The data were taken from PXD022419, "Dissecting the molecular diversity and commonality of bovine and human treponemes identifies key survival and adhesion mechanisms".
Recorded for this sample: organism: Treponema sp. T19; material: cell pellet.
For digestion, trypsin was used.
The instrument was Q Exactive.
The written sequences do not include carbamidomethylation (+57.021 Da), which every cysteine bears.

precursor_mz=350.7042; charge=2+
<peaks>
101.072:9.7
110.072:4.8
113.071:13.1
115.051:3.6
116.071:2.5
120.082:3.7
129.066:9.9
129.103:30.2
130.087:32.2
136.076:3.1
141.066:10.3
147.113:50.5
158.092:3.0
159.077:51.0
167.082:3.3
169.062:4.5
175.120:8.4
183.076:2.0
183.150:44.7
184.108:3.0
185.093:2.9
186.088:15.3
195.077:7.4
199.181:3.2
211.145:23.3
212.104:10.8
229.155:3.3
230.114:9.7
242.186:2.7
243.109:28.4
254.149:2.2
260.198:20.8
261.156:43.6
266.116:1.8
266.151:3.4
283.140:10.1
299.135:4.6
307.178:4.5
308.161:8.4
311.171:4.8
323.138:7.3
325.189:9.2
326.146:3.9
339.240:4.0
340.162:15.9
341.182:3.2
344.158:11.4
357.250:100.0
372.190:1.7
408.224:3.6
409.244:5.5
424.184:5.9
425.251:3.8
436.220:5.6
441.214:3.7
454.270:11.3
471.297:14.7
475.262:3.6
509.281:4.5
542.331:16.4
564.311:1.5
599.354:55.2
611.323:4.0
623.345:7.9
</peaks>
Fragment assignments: 147.113 -> y1 +K; 260.198 -> y2 +L; 357.250 -> y3 +P; 471.297 -> y4 +N; 542.331 -> y5 +A; 599.354 -> y6 +G; 159.077 -> b2 +TG; 230.114 -> b3 +A; 344.158 -> b4 +N; 441.214 -> b5 +P; 129.103 -> y1-H2O; 130.087 -> y1-NH3; 242.186 -> y2-H2O; 339.240 -> y3-H2O; 454.270 -> y4-NH3; 141.066 -> b2-H2O; 212.104 -> b3-H2O; 326.146 -> b4-H2O; 424.184 -> b5-NH3; 101.072 -> int GA-CO; 129.066 -> int GA; 158.092 -> int AN-CO; 183.150 -> int PL-CO; 186.088 -> int AN; 211.145 -> int PL; 243.109 -> int GAN; 283.140 -> int ANP; 325.189 -> int NPL; 340.162 -> int GANP
Candidate: TGANPLK
ID confidence: 0.99
Monoisotopic mass: 699.3915 Da | Mass error: +3.3 ppm | Precursor neutral mass: 699.394 Da | Order not shown by the fragments: none